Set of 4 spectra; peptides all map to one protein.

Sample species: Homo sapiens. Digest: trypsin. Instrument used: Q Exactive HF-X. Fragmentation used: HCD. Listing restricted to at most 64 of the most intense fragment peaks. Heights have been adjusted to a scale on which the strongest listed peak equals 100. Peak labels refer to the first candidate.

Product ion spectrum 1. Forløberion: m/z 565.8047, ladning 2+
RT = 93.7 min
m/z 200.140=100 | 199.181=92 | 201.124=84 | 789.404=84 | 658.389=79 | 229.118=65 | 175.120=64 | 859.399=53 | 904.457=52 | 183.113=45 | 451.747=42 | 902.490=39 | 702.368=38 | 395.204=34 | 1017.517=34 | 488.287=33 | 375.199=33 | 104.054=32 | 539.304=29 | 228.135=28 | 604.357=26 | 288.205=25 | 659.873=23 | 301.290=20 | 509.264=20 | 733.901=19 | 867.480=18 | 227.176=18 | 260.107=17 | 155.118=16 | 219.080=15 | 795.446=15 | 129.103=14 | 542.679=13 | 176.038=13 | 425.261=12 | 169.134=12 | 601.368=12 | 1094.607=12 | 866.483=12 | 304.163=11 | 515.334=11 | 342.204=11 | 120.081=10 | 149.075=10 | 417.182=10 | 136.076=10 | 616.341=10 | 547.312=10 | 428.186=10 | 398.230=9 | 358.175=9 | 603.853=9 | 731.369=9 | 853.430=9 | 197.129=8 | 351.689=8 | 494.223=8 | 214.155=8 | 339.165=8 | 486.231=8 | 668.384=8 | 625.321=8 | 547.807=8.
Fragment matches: {"136.08": "Imm-Y", "175.12": "y1", "201.12": "a2", "229.12": "b2", "288.21": "y2", "342.20": "b3", "351.69": "y5++", "395.20": "y6++", "425.26": "y3", "451.75": "y7++", "509.26": "y8++", "539.30": "y4", "702.37": "y5", "789.40": "y6", "902.49": "y7", "1017.52": "y8"}
Best match: LDLSYNHLR (99%)

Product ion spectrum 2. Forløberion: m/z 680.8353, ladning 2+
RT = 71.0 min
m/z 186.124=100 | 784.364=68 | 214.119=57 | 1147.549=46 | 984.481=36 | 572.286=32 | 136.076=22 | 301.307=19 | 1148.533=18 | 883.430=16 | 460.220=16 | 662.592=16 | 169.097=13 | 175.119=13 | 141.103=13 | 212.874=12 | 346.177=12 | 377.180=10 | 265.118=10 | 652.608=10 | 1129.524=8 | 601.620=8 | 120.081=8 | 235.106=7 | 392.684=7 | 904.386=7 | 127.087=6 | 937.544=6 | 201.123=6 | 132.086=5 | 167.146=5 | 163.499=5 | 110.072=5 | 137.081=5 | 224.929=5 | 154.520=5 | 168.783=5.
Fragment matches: {"120.08": "Imm-F", "136.08": "Imm-Y", "175.12": "y1", "186.12": "a2", "201.12": "internal TV", "214.12": "b2", "265.12": "internal YT", "377.18": "b3", "392.68": "y6++", "460.22": "b4-H2O", "572.29": "y4", "784.36": "y6", "883.43": "y7", "984.48": "y8", "1129.52": "y9-H2O", "1147.55": "y9"}
Best match: NVYTVPDSYFR (99%)

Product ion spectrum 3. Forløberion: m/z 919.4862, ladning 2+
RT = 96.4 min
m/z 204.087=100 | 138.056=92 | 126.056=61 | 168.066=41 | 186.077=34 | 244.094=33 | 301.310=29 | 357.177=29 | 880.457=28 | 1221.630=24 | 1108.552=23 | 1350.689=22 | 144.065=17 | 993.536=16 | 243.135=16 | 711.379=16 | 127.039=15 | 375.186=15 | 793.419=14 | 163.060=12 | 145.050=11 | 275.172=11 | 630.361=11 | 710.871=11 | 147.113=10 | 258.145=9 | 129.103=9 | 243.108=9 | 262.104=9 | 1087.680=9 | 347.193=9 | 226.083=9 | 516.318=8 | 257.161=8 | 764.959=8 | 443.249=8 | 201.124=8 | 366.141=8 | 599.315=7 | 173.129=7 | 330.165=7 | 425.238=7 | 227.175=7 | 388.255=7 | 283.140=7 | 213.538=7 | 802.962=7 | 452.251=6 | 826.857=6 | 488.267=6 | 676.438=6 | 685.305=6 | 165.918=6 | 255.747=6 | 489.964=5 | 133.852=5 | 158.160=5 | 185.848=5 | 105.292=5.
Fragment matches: {"129.10": "y1-H2O", "147.11": "y1", "244.09": "b3-H2O", "257.16": "y2-H2O", "258.15": "y2-NH3", "262.10": "b3", "275.17": "y2", "347.19": "a4", "357.18": "b4-H2O", "375.19": "b4", "388.26": "y3", "443.25": "internal SLLE", "488.27": "b5", "516.32": "y4", "630.36": "y5", "793.42": "y6", "880.46": "y7", "993.54": "y8", "1108.55": "y9", "1221.63": "y10", "1350.69": "y11"}
Best match: SSSLLELDLSYNQLQK (99%)

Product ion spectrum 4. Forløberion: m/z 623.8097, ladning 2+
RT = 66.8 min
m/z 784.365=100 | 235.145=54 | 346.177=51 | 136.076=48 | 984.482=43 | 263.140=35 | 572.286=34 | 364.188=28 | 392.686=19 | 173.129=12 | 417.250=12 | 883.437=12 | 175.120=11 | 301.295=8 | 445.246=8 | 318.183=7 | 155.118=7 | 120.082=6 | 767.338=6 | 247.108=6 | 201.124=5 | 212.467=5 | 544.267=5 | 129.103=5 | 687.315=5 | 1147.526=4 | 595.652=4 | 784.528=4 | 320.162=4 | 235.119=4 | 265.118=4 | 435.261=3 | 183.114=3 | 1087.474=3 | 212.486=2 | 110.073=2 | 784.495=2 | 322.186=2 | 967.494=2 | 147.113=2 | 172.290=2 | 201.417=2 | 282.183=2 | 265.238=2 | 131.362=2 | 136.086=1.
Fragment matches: {"120.08": "Imm-F", "136.08": "Imm-Y", "173.13": "internal TV-CO", "175.12": "y1", "183.11": "internal TV-H2O", "201.12": "internal TV", "235.15": "a2", "247.11": "internal YT-H2O", "263.14": "b2", "265.12": "internal YT", "322.19": "y2", "346.18": "b3-H2O", "364.19": "b3", "392.69": "y6++", "445.25": "b4-H2O", "572.29": "y4", "687.32": "y5", "767.34": "y6-NH3", "784.37": "y6", "883.44": "y7", "984.48": "y8"}
Best match: VYTVPDSYFR (99%)

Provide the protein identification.
Fibromodulin (FMOD, Q06828).

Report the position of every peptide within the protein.
LDLSYNHLR (228-236), NVYTVPDSYFR (255-265), VYTVPDSYFR (256-265), SSSLLELDLSYNQLQK (292-307).

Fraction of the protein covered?
That is 36 of 376 residues, so 10%.